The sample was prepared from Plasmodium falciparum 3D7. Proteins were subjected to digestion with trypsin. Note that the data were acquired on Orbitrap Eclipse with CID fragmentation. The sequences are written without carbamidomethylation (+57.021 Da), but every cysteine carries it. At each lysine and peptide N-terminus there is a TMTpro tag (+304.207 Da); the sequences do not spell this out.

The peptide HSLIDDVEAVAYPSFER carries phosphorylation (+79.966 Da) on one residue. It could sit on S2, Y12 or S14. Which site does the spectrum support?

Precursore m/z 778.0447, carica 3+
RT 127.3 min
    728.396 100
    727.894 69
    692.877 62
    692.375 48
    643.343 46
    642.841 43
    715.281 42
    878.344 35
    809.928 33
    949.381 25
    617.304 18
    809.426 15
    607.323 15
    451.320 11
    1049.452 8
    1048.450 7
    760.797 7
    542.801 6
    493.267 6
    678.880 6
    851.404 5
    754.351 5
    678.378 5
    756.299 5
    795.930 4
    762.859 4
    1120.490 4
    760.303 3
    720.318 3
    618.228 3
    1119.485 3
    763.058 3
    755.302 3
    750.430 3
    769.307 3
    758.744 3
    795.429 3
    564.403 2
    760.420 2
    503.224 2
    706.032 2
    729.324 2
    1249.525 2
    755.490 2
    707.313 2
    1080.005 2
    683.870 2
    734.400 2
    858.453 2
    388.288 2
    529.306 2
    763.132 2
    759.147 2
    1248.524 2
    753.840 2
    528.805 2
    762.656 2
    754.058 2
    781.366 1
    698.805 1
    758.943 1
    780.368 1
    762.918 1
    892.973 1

Fits S14, not Y12: y4+ at 618.228, y5+ at 715.281 and b12++ at 809.426. The fragment evidence, b9++ at 642.841, b10++ at 692.375 and b11++ at 727.894, agrees with S14 but not with S2. The peptide is HSLIDDVEAVAYPS[+79.9663]FER; the site is S14.

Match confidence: 99%
Peak labels:
y4+	618.228
y5+	715.281
y6+	878.344
y7+	949.381
y8+	1048.450
y9+	1119.485
y10+	1248.524
b2+	529.306
b6++	493.267
b7++	542.801
b8++	607.323
b9++	642.841
b10++	692.375
b11++	727.894
b12++	809.426
y5-H3PO4+	617.304
y6-H3PO4+	780.368
y7-H3PO4+	851.404
b9++ 13C	643.343
b10++ 13C	692.877
b11++ 13C	728.396
y8+ 13C	1049.452
y9+ 13C	1120.490
y10+ 13C	1249.525